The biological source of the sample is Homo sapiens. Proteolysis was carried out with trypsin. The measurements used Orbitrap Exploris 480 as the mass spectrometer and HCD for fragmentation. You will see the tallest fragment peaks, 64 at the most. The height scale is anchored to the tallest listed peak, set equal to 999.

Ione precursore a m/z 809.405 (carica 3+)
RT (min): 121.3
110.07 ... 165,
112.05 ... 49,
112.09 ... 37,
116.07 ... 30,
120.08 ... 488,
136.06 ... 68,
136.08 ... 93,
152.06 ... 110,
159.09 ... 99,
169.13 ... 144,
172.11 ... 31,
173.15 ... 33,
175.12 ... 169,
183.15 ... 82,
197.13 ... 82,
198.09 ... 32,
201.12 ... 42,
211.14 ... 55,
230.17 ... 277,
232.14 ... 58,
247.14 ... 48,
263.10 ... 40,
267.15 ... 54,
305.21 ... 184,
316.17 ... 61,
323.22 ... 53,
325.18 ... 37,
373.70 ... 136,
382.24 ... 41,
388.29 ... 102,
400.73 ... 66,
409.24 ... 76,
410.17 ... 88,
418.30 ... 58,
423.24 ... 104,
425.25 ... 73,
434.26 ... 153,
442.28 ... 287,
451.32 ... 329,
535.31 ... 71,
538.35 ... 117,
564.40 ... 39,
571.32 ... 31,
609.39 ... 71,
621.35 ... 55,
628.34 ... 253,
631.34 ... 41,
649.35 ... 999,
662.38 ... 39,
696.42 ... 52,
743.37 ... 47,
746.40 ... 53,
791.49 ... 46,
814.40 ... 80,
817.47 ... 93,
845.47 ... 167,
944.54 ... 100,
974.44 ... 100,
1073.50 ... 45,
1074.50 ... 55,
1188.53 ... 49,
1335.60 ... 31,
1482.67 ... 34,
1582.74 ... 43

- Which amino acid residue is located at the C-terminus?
  Arginine [R].

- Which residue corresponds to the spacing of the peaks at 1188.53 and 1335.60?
  The gap is 147.07, which matches phenylalanine (F), residue mass 147.07.

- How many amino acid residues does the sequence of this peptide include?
  Length: 19 residues.

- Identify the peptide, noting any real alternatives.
  (+304.21)-ETNPVVFFDVC(+57.02)ADGEPLGR
Confidence in the match: 0.99

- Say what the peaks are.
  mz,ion
175.12,y(1)
232.14,y(2)
442.28,y(4)
571.32,y(5)
628.34,y(6)
743.37,y(7)
814.40,y(8)
974.44,y(9)
1073.50,y(10)
1188.53,y(11)
1335.60,y(12)
1482.67,y(13)
434.26,b(1)
535.31,b(2)
649.35,b(3)
746.40,b(4)
845.47,b(5)
944.54,b(6)
425.25,y(4)-NH3
631.34,b(3)-H2O
621.35,a(3)
817.47,a(5)
169.13,PV-CO internal
183.15,PL-CO internal
197.13,PV internal
211.14,PL internal
247.14,VF internal
263.10,FD internal
410.17,FFD internal
112.09,Imm-R-NH3
120.08,Imm-F
305.21,whole tag
1074.50,y(10) 13C